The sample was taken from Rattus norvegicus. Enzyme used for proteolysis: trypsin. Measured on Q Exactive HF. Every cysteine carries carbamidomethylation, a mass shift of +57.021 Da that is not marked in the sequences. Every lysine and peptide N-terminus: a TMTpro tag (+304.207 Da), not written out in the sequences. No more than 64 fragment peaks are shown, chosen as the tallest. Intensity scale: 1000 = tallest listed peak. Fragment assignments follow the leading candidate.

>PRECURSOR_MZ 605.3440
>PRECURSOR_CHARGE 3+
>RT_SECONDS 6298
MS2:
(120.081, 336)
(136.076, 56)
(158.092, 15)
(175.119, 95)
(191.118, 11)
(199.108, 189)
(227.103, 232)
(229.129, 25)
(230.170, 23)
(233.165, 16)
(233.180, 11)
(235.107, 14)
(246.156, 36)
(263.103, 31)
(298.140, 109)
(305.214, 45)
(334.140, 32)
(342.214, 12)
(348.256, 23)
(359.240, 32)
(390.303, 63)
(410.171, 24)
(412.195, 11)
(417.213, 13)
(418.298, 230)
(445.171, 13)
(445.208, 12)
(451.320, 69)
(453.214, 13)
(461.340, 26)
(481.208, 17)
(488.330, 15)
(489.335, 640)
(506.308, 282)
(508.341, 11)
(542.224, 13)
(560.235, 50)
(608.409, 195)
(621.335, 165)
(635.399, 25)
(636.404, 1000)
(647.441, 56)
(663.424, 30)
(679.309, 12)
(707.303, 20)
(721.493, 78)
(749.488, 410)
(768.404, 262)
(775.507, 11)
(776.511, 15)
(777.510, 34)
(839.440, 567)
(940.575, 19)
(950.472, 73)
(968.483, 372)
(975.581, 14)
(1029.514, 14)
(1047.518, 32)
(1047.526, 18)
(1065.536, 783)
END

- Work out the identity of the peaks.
  120.08 → Imm-F
158.09 → y1-17
175.12 → y1
199.11 → int PE-28
227.10 → int PE
229.13 → y2-17
235.11 → int FD-28
246.16 → y2
263.10 → int FD
298.14 → int PEA
305.21 → tag ion
334.14 → int AFD
342.21 → y3-17
359.24 → y3
390.30 → a1
410.17 → int FDF
418.30 → b1
445.21 → int PEAF
461.34 → a2
481.21 → int AFDF
489.34 → b2
506.31 → y4
560.24 → int PEAFD
608.41 → a3
621.34 → y5
636.40 → b3
707.30 → int PEAFDF
721.49 → a4
749.49 → b4
768.40 → y6
839.44 → y7
950.47 → y8-18
968.48 → y8
975.58 → b6
1047.53 → y9-18
1065.54 → y9

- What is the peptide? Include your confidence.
  LAFLPEAFDFIAR
Estimated confidence: 99%

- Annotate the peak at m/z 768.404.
  For m/z 768.404, the assignment is y6: the last 6 residues (FDFIAR), charge 1+.